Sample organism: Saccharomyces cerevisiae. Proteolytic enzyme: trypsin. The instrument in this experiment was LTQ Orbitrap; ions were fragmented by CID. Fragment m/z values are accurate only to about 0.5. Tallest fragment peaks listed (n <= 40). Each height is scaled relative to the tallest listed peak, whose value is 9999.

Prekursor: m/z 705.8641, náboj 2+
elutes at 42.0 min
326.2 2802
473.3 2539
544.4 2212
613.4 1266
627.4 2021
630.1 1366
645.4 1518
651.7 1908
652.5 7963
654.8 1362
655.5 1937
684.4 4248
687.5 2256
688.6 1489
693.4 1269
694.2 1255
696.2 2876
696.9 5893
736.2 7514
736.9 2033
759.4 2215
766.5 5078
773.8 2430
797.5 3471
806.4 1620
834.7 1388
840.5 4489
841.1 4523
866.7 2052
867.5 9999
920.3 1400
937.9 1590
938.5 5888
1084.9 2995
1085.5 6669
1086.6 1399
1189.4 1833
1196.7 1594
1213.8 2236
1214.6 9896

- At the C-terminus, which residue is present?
  Lysine (K)

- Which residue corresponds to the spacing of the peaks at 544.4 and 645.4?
  The two peaks differ by 101.0; this matches threonine (T), residue mass 101.0.

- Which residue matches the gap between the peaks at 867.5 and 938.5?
  Subtraction gives 71.0, which matches the residue mass of alanine (A) (71.0).

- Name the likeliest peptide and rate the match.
  PVEFATNPFGEAK[Label:2H(4)]
Confidence: firm
Not ruled out: none close

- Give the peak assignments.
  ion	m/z
y8+	867.5
y11+	1214.6
y6+	652.5
y10+	1085.5
precursor-H2O++	696.9
y9+	938.5
y7+	766.5
b3+	326.2
b4+	473.3
b7+	759.4
b5+	544.4
b6-H2O+	627.4
y11-H2O+	1196.7
b6+	645.4
y10+ iso1	1086.6

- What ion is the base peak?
  m/z 867.5 corresponds to y8+, i.e. the last 8 residues (TNPFGEAK), charge 1+.